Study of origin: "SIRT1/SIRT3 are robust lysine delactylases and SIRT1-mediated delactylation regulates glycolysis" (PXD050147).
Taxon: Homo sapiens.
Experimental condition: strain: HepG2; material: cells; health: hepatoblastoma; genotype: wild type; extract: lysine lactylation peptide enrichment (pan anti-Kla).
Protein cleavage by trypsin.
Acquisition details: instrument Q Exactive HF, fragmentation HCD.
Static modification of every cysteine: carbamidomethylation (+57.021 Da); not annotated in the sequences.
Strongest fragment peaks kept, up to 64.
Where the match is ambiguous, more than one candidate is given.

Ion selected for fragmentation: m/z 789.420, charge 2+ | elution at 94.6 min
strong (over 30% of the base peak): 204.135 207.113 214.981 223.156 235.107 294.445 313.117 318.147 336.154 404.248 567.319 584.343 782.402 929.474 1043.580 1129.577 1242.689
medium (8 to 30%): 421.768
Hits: {"YATLSLFNTYK[+72.0211]GK": "90%"}
PTMs: lactylation on K11
Elemental formula: C74H112N16O22
Backbone bonds with an ion: 8 of 12
Source protein: Protein PRRC2C (PRRC2C, Q9Y520)
Position in protein: 17-29
Protein's organism: Homo sapiens
Order taken from the database: Y1-A2, S5-L6, N8-T9, G12-K13
Matched peaks: y2 at 204.135, a2 at 207.113, b2 at 235.107, b3-H2O at 318.147, b3 at 336.154, y3 at 404.248, y4 at 567.319, y6 at 782.402, y7 at 929.474, y9 at 1129.577, y10 at 1242.689